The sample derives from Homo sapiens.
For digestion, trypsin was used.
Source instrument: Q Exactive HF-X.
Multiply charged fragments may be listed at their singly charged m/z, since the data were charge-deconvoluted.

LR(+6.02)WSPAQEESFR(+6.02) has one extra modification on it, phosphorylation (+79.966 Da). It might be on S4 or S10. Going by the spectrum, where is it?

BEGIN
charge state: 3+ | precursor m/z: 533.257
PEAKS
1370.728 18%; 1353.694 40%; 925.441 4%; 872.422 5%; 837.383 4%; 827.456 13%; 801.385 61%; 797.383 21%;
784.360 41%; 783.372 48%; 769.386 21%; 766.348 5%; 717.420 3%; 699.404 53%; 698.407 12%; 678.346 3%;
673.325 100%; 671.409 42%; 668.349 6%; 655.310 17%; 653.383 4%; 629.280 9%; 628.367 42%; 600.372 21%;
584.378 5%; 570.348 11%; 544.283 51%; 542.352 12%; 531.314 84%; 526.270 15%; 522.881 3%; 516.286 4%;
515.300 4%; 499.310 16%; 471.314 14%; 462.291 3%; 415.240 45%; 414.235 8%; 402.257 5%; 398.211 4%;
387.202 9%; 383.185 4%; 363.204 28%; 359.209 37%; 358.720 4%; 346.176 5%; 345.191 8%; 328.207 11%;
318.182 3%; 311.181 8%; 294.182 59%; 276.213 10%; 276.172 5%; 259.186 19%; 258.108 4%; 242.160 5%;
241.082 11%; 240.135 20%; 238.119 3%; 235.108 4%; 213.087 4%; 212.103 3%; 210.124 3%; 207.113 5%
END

LR(+6.02)WS(+79.97)PAQEESFR(+6.02), with S4 as the site. S4, not S10, is consistent with y4 at 544.283, y5 at 673.325 and y6 at 801.385.

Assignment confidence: 0.99
Assigned peaks: internal SF-28 at 207.11, internal SF at 235.11, internal QE at 258.11, b2-17 at 259.19, b2 at 276.21, y2-17 at 311.18, y2 at 328.21, y3-17 at 398.21, b7-98(2+) at 414.24, y3 at 415.24, b3 at 462.29, y4-18 at 526.27, b4-98 at 531.31, y4 at 544.28, b5-98 at 628.37, y5-18 at 655.31, y5 at 673.33, b6-98 at 699.40, a6 at 769.39, y6-18 at 783.37, y6-17 at 784.36, b6 at 797.38, y6 at 801.39, b7-98 at 827.46, y7 at 872.42, b7 at 925.44